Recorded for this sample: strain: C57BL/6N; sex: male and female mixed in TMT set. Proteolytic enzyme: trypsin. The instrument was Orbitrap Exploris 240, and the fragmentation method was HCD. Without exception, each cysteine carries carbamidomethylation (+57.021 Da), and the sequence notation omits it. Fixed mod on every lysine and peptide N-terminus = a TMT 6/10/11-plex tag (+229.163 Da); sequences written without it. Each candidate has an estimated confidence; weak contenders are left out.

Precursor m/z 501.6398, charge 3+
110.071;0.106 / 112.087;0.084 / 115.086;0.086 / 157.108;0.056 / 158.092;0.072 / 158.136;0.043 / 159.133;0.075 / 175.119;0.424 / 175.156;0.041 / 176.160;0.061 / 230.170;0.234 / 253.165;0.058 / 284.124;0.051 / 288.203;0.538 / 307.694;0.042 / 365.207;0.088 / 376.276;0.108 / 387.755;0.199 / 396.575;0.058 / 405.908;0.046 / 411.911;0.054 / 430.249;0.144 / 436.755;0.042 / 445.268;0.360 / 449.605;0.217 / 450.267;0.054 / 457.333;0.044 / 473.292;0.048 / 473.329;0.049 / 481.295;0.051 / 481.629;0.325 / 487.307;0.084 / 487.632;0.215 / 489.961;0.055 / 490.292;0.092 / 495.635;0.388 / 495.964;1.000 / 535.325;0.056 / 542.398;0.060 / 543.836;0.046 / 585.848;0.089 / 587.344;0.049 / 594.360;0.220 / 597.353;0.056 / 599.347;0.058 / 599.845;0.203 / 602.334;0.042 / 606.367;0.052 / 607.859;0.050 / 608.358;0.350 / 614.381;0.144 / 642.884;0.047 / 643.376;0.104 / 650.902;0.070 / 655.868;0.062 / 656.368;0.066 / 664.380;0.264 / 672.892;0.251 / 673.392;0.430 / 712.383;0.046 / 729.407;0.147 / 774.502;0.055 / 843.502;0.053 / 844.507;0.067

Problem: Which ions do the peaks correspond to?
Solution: 495.964: parent-NH3+++, 288.203: y2, 175.119: y1, 495.635: parent-H2O+++, 445.268: y5++, 608.358: b6++, 230.170: cleaved tag, 599.845: b6-NH3++, 387.755: y4++, 729.407: b4, 614.381: b3, 365.207: b4++, 112.087: Imm-R-NH3, 487.307: int KE, 158.092: y1-NH3, 599.347: b6-H2O++, 597.353: b3-NH3, 157.108: y1-H2O, 535.325: b5-NH3++, 774.502: y4, 473.292: int DK, 543.836: b5++, 712.383: b4-NH3, 436.755: y5-NH3++, 602.334: int DKE, 307.694: b3++

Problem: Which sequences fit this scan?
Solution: LRDDKELR - 99%

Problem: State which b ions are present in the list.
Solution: b3, b4, b5 and b6.

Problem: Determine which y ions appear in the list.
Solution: y1, y2, y4 and y5.

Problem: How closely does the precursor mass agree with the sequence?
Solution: Expected m/z 501.6400; deviation -0.4 ppm.